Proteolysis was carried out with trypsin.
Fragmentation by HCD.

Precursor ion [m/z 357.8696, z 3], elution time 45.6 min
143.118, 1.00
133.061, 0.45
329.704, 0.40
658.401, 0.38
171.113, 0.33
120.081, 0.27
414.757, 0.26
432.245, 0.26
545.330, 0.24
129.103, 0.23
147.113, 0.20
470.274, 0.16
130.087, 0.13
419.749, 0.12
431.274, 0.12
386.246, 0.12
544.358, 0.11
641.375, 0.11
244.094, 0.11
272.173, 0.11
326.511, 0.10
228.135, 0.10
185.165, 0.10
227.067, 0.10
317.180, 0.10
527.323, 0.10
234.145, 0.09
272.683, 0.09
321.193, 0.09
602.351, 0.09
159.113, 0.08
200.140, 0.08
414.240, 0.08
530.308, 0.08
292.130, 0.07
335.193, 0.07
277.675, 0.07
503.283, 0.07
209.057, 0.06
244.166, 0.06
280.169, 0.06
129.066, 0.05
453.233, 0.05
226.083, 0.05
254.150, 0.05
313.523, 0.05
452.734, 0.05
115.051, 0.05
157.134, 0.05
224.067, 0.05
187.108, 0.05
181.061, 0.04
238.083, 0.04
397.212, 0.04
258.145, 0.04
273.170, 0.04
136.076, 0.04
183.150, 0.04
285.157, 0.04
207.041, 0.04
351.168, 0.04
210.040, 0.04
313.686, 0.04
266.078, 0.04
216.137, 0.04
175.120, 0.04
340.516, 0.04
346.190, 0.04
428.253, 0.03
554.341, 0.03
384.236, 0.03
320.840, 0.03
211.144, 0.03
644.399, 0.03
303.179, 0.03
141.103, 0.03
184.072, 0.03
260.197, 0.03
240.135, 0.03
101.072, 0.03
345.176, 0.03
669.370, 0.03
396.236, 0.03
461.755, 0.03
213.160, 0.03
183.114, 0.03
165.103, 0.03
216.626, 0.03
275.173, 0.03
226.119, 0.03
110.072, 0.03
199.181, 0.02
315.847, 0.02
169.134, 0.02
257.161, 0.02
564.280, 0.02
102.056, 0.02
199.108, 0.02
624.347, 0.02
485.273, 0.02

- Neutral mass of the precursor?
  1070.587 Da, found by subtracting 1.00728 from the m/z and multiplying the difference by 3.

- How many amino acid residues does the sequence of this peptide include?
  Residues: 9.

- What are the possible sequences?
  DQGINIRQK 99%

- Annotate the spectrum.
  y5++ at 329.70; y5+ at 658.40; y7++ at 414.76; y1-H2O+ at 129.10; y1+ at 147.11; y8-NH3++ at 470.27; y1-NH3+ at 130.09; y3+ at 431.27; y6++ at 386.25; y4+ at 544.36; y5-NH3+ at 641.38; b2+ at 244.09; b2-NH3+ at 227.07; y4++ at 272.68; y5-NH3++ at 321.19; b2-H2O+ at 226.08; y2-NH3+ at 258.15; int GIN at 285.16; int NIR at 384.24; immonium Q at 101.07; y2+ at 275.17; y2-H2O+ at 257.16

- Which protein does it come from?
  Clathrin interactor 1 (CLINT1, Q14677), residues 123 to 131.

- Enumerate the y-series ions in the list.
  y1, y2, y3, y4, y5, y6 and y7.

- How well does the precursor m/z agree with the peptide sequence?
  The theoretical m/z is 357.8684, which gives an error of +3.5 ppm.